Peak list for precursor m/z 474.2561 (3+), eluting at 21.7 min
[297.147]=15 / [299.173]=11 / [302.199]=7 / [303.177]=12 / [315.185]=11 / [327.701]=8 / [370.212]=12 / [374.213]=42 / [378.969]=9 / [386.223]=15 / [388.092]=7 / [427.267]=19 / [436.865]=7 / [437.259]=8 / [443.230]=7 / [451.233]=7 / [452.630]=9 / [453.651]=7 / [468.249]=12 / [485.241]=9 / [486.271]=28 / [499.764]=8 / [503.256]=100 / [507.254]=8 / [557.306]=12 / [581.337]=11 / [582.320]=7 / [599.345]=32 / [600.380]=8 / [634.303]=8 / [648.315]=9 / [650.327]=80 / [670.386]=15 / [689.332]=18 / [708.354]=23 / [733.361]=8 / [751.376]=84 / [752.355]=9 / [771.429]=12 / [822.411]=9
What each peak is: y2 +QR 303.177; y3 +A 374.213; y4 +E 503.256; y5 +F 650.327; y6 +T 751.376; y7 +A 822.411; y8²⁺ +L 468.249; b5 486.271; b6 +L 599.345; b7 +A 670.386; b8 +T 771.429; b8²⁺ 386.223; y4-H2O 485.241; y6-H2O 733.361; b6-H2O 581.337; b6-NH3 582.320; int(ANL) 299.173; int(KANL) 427.267
Proposed peptides:
1. ATKANLATFEAQR (99%)
Mods: none
Elemental formula: C61H101N19O20
Error: -0.4 ppm
Matched intensity: 70%
Backbone bonds with an ion: 7 of 12
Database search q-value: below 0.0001
Organism: Caulobacter vibrioides
Measured neutral mass: 1419.746 Da

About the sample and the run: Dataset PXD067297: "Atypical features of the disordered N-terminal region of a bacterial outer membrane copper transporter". Sampled organism(s): Caulobacter vibrioides NA1000. Sample conditions: strain: NA1000; medium: PYE. Digestion was done with trypsin. For these measurements the instrument was timsTOF Pro.